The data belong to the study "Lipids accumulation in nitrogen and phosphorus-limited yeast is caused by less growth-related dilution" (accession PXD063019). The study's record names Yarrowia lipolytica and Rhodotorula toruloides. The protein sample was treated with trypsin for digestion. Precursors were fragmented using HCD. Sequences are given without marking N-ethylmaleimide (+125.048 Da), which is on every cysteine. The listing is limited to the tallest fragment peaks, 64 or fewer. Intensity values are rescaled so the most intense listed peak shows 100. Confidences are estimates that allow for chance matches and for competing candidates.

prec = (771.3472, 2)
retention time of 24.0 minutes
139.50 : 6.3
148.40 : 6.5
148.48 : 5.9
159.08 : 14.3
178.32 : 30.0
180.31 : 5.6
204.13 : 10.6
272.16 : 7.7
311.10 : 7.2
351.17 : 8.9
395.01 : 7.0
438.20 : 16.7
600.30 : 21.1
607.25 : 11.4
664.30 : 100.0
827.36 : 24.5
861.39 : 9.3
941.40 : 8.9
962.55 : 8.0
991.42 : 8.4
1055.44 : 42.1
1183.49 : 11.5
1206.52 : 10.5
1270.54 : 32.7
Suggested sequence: SAISQNNYPESM[Oxidation]GK [0.99]
Formula: C63H100N18O25S; Calculated monoisotopic mass: 1540.6828 Da; Intensity explained: 74%; Backbone bonds with an ion: 10 of 13; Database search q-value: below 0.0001; Observed mass: 1540.680 Da; Order not shown by the fragments: S1-A2, P9-E10, G13-K14
Interpreted peaks:
159.08  b2
204.13  y2
272.16  b3
351.17  y3
438.20  y4
600.30  y6-CH4SO
664.30  y6
827.36  y7
861.39  b8-NH3
941.40  y8
1055.44  y9
1183.49  y10
1270.54  y11